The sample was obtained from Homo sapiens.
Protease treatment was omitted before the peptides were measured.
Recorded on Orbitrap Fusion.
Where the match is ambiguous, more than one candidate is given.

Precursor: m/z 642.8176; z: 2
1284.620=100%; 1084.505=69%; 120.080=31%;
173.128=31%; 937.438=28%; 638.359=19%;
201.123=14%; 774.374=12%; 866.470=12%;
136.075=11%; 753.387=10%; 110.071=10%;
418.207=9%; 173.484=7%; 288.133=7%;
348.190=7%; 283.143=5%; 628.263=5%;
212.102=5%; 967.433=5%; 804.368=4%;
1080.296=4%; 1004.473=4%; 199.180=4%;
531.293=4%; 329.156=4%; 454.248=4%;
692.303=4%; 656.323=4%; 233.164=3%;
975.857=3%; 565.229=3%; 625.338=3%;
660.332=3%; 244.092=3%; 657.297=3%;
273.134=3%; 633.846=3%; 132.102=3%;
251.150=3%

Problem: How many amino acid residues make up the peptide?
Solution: It contains 10 residues.

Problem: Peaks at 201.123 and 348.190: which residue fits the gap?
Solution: The interval measures 147.067 and matches phenylalanine (F), residue mass 147.068.

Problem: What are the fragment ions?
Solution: 110.071 -> immonium H; 120.080 -> immonium F; 136.075 -> immonium Y; 173.128 -> a2; 201.123 -> b2; 244.092 -> int NE; 251.150 -> int LH; 348.190 -> b3; 418.207 -> y3; 531.293 -> y4; 660.332 -> y5; 774.374 -> y6; 937.438 -> y7; 1004.473 -> b8; 1084.505 -> y8; 1284.620 -> p

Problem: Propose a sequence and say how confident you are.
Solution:
1. SLFYNELHYV	99%